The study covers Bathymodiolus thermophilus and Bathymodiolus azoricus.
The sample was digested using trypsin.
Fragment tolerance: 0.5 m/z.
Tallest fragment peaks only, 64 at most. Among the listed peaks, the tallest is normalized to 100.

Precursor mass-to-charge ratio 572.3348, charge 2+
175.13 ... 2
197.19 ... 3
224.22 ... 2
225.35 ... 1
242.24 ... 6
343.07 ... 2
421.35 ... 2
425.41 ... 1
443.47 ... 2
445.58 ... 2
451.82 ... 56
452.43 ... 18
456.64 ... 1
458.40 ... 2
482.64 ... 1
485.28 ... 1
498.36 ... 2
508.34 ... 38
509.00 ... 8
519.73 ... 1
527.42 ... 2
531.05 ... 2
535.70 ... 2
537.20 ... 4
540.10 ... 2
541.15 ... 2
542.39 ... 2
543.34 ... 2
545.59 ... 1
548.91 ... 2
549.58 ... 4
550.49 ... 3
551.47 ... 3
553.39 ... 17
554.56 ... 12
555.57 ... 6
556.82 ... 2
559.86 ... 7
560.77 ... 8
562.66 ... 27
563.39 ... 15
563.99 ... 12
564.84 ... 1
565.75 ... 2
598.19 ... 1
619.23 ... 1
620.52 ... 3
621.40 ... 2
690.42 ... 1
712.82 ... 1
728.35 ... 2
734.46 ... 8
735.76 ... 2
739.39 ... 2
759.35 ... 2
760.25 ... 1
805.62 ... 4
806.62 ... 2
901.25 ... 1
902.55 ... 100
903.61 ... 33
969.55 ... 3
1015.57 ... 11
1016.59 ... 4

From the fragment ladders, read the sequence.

For the precursor at m/z 572.3348 in charge state 2+, the neutral mass is 1142.655 Da.

The y-ion series, read from the C-terminus, with a start of 19.018 (water plus a proton):
y(n) 421.35: +402.33 = an unread stretch
y(n) 549.58: +128.23 = K/Q
y(n) 620.52: +70.94 = A
y(n) 734.46: +113.94 = N
y(n) 805.62: +71.16 = A
y(n) 902.55: +96.93 = P
y(n) 1015.57: +113.02 = L/I
Intact peptide (MH+) less the final y ion: 128.09 = K/Q

b-ion series, N-terminus onward, starting at 1.007 (a proton):
b2 242.24: +241.23 = a gap (could be K/Q + L/I, in either order)
b(n) 969.55: +727.31 = an unread stretch
From the last b ion to the whole peptide (MH+ - H2O): 156.10 = R

Joining the ladders at b 969.55 and y 421.35: 246.23 = a gap (could be D + M, or F + V, or M(+15.99) + V, in either order)

That gives (K/Q)LPANA(K/Q)[246.23 Da]R; these steps do not settle the rest. Each L may be isoleucine.

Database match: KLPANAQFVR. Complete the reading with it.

FV weighs 246.137, for the gap of 246.23.
Whole peptide: calculated 1142.656 Da, measured 1142.655.

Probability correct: 0.99
Fragment matches: 902.55 y8, 451.82 y8++, 508.34 y9++, 903.61 y8 M+1, 563.39 precursor-H2O++, 1015.57 y9, 734.46 y6, 242.24 b2, 549.58 y4, 805.62 y7, 1016.59 y9 M+1, 969.55 b9, 620.52 y5, 421.35 y3, 621.40 y5 M+1, 806.62 y7 M+1